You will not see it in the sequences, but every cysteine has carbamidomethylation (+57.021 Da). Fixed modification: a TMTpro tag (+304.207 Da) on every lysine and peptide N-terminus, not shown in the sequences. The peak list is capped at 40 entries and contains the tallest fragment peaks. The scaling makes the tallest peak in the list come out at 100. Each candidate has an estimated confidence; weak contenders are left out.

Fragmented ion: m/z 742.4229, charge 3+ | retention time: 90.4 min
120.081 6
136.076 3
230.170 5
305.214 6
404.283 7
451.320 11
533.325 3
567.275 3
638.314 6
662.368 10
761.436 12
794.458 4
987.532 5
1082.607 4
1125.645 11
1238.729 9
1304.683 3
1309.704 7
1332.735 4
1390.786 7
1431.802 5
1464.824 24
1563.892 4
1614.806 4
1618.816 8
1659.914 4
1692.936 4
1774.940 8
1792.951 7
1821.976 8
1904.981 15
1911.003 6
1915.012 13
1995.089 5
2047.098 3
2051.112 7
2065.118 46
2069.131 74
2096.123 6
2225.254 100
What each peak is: -
Best candidate: none found

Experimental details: Derived from Rattus norvegicus. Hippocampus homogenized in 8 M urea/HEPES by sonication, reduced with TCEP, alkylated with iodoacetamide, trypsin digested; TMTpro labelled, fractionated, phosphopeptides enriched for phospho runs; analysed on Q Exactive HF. Protein cleavage by trypsin. For these measurements the instrument was Q Exactive HF.